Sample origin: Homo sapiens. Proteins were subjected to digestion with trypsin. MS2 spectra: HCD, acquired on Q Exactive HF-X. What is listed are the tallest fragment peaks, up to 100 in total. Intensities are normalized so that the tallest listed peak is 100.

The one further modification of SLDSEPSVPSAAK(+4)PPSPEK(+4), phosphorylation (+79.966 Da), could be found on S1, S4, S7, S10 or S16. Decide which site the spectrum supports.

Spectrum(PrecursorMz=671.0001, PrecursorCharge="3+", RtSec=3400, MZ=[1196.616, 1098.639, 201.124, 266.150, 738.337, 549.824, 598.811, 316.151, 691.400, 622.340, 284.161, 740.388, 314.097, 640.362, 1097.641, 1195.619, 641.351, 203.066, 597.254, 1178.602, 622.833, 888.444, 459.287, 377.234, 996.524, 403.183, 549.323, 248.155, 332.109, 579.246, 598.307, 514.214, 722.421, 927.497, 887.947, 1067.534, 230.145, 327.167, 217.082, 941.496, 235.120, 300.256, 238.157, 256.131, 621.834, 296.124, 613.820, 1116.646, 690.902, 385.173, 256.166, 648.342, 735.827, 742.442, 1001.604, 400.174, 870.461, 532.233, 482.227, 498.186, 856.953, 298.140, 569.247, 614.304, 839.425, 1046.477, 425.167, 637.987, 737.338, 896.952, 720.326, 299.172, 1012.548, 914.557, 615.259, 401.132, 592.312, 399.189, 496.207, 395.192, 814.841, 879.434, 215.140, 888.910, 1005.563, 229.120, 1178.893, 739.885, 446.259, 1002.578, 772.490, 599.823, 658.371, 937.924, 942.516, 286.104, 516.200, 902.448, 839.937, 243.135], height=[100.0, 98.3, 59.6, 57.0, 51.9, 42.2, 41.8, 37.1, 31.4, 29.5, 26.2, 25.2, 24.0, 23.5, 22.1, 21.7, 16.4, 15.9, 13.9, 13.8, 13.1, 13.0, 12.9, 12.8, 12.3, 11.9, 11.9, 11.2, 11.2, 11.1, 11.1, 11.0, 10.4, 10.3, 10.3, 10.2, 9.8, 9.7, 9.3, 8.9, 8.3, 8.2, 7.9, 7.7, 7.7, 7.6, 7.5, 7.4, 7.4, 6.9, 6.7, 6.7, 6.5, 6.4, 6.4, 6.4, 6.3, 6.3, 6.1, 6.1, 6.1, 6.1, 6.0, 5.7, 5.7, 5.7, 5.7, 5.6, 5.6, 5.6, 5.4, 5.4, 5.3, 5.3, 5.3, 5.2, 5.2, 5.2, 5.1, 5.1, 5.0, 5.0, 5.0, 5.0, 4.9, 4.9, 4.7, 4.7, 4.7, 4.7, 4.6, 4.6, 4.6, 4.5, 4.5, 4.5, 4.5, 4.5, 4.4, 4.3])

S16 bears the modification, and the peptide is SLDSEPSVPSAAK(+4)PPS(ph)PEK(+4). y6 at 738.337, y7 at 870.461 and y8 at 941.496 can be explained by S16 but not by S10. Judged by y11^2 at 598.811, y6 at 738.337 and y11 at 1196.616, the fit is to S16 and not to S7. The signal assigned to y11^2 at 598.811, y6 at 738.337 and y11 at 1196.616 is compatible with S16 and not with S4.

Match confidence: 0.99
Marked peaks: 377.23 [y3 +PEK(+4)]; 738.34 [y6 +PPS(ph)]; 870.46 [y7 +K(+4)]; 941.50 [y8 +A]; 1196.62 [y11 +PSA]; 598.81 [y11^2]; 648.34 [y12^2 +V]; 740.39 [y14^2 +PS]; 201.12 [b2 +SL]; 316.15 [b3 +D]; 403.18 [b4 +S]; 446.26 [y4-H3PO4]; 640.36 [y6-H3PO4]; 720.33 [y6-H2O]; 772.49 [y7-H3PO4]; 914.56 [y9-H3PO4]; 1098.64 [y11-H3PO4]; 1178.60 [y11-H2O]; 549.82 [y11-H3PO4^2]; 691.40 [y14-H3PO4^2]; 839.43 [y16-H2O^2]; 856.95 [y17-H3PO4^2]; 298.14 [b3-H2O]; 385.17 [b4-H2O]; 514.21 [b5-H2O]; 203.07 [int. DS]; 217.08 [int. SE]; 229.12 [int. LD]; 256.13 [int. PSA]; 266.15 [int. PSV-H2O]; 284.16 [int. PSV]; 314.10 [int. DSE-H2O]; 327.17 [int. PSAA]; 332.11 [int. DSE]; 459.29 [int. PSAAK(+4)]